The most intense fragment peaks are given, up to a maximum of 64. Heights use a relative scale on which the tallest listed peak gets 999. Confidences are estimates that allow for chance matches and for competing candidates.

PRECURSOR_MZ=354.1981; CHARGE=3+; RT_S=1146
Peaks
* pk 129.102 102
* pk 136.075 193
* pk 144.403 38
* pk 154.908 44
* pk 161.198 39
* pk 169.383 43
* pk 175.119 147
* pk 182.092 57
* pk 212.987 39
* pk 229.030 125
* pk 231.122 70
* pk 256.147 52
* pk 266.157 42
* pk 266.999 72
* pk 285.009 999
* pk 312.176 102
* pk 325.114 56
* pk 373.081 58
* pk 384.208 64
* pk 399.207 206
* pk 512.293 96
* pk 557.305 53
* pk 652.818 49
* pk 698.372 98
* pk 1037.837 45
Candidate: KHPWISHR
ID confidence: near certain, 99%
PTMs: none; Calculated monoisotopic mass: 1059.5726 Da; Mass error: -0.2 ppm; Explained intensity: 24%; Taxon: Homo sapiens; Neutral mass: 1059.572 Da; Cleavage: one end was not made by the enzyme; Order not fixed by the main ion series: K1-H2
Fragment annotation:
  175.119 y1+
  312.176 y2+
  399.207 y3+
  512.293 y4+
  698.372 y5+
  266.157 b2+

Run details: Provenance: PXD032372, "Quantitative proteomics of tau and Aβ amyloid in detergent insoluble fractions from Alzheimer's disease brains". Derived from Homo sapiens. Experimental condition: material: frontal cortex; clinical group: Alzheimer's disease. Proteins were digested with trypsin. The measurements used Orbitrap Eclipse as the mass spectrometer and HCD for fragmentation.